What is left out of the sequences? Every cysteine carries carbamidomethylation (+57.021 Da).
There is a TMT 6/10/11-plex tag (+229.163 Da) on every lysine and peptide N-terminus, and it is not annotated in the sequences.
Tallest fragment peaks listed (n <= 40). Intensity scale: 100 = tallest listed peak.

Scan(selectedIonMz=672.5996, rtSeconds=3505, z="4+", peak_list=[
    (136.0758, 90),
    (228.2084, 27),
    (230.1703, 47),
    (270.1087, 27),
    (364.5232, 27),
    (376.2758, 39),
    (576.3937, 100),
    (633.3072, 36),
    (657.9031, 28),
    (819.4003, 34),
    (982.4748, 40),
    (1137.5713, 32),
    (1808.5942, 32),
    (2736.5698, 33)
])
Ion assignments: 376.2758 is y1 +K; 576.3937 is y3 +SI; 633.3072 is b5; 819.4003 is b7 +VS; 982.4748 is b8 +Y; 270.1087 is int PGD; 136.0758 is immonium Y; 230.1703 is cleaved tag
Plausible peptides:
- DGSSGVSYIVQEPGDYEVSIK	0.90
Modified residues: only the fixed ones; Calculated mass: 2686.3743 Da; Bond coverage: 5 of 20; Protein's organism: Danio rerio; Precursor neutral mass: 2686.369 Da; Order taken from the database: D1-G5, V6-S7, I9-V18, S19-I20

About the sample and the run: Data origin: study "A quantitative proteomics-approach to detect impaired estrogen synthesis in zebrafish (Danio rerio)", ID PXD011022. The sample is from Danio rerio. The sample: material: testis; time: 21 days exposure. Protein cleavage by trypsin. Source instrument: Q Exactive.